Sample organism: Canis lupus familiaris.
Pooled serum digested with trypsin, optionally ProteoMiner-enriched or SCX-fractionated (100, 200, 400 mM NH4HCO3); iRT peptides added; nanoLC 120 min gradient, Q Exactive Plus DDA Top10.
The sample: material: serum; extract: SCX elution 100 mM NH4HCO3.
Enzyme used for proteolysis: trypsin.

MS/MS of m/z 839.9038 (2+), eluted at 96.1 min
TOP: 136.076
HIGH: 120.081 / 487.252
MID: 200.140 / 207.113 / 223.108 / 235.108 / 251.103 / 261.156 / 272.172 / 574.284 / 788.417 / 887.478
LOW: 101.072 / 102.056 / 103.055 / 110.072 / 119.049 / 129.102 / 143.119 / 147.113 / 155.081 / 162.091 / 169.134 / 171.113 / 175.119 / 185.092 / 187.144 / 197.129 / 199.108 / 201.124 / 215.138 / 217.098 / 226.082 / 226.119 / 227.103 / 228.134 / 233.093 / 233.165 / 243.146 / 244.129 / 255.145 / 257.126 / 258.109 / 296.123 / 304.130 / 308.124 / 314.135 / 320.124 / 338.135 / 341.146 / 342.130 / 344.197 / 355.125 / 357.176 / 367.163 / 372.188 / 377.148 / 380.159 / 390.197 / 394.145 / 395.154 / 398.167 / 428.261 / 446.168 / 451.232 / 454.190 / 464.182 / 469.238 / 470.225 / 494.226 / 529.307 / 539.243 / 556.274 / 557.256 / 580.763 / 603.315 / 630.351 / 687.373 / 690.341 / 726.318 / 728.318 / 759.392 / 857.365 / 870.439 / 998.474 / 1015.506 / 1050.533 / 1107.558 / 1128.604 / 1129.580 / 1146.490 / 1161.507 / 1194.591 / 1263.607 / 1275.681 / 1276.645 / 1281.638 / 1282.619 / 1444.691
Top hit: FSYSSGYVTLSPENK
Probability correct: 99%
Calculated monoisotopic mass: 1677.7886 Da
Backbone bonds with an ion: 13 of 14
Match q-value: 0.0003
Fragment annotation: 102.06: imm E, 120.08: imm F, 129.10: y1-H2O, 136.08: imm Y, 147.11: y1, 185.09: int. SP, 187.14: int. TL-CO, 197.13: int. TL-H2O, 199.11: int. PE-CO, 201.12: int. VT, 207.11: a2, 215.14: int. TL, 217.10: b2-H2O, 223.11: int. SY-CO, 227.10: int. PE, 233.09: int. SY-H2O, 235.11: b2, 243.15: y2-H2O, 244.13: y2-NH3, 251.10: int. SY, 261.16: y2, 296.12: int. SPE-H2O, 308.12: int. SGY, 314.14: int. SPE, 320.12: int. SYS-H2O, 338.14: int. SYS, 341.15: int. PEN, 372.19: y3-H2O, 380.16: b3-H2O, 390.20: y3, 395.15: int. YSSG, 398.17: b3, 469.24: y4-H2O, 470.23: y4-NH3, 487.25: y4, 556.27: y5-H2O, 557.26: y5-NH3, 574.28: y5, 687.37: y6, 788.42: y7, 887.48: y8, 1050.53: y9, 1107.56: y10, 1194.59: y11, 1263.61: y12-H2O, 1281.64: y12, 1444.69: y13